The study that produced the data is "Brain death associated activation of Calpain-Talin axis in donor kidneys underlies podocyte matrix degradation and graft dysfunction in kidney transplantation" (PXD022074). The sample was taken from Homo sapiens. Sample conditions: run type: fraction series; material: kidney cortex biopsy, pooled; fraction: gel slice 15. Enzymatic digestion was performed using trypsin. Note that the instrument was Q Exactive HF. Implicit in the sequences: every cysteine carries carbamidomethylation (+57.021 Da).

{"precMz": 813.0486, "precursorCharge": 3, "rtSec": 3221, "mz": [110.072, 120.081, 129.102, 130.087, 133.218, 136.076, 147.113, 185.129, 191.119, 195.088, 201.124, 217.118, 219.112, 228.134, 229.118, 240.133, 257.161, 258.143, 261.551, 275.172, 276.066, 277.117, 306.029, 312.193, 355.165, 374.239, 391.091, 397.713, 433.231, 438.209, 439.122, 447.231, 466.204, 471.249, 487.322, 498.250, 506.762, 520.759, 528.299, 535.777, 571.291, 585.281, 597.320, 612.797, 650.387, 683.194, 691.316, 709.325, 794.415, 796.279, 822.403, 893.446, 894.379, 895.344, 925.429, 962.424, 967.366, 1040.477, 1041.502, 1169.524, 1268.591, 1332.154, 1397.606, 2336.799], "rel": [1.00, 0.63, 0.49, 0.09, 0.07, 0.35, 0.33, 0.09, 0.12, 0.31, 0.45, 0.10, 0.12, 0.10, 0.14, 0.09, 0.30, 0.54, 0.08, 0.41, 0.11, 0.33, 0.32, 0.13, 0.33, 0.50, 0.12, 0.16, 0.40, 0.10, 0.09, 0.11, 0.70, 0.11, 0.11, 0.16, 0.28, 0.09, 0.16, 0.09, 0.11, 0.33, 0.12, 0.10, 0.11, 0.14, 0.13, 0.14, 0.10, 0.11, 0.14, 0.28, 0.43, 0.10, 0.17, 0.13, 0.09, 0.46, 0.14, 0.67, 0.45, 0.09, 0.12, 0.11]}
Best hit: HGDGVKDIAFEVEDCDYIVQK
Estimated confidence: 99%
Competing matches: -
PTMs: only the fixed ones
Molecular formula: C106H161N27O37S
Calculated monoisotopic mass: 2436.1267 Da
Precursor error: -1.1 ppm
Bonds covered: 15 of 20
Protein: 4-hydroxyphenylpyruvate dioxygenase (HPD, P32754)
Species: Homo sapiens
Labelled peaks: {"immonium H": 110.072, "immonium F": 120.081, "y_1-H2O+": 129.102, "y_1-NH3+": 130.087, "immonium Y": 136.076, "y_1+": 147.113, "int(IA)": 185.129, "int(AF-CO)": 191.119, "b_2+": 195.088, "int(DI-CO)": 201.124, "int(AF)": 219.112, "int(VQ)": 228.134, "int(DI)": 229.118, "y_2-H2O+": 257.161, "y_2-NH3+": 258.143, "y_2+": 275.172, "int(DC)": 276.066, "int(FE)": 277.117, "b_7++": 355.165, "y_3+": 374.239, "int(DCD)": 391.091, "a_5+": 438.209, "b_9++": 447.231, "b_5+": 466.204, "y_4+": 487.322, "b_10++": 520.759, "b_11++": 585.281, "y_5+": 650.387, "b_7-H2O+": 691.316, "b_7+": 709.325, "a_8+": 794.415, "b_8+": 822.403, "b_9+": 893.446, "b_16++": 894.379, "y_7+": 925.429, "y_8+": 1040.477, "y_9+": 1169.524, "y_10+": 1268.591, "y_11+": 1397.606}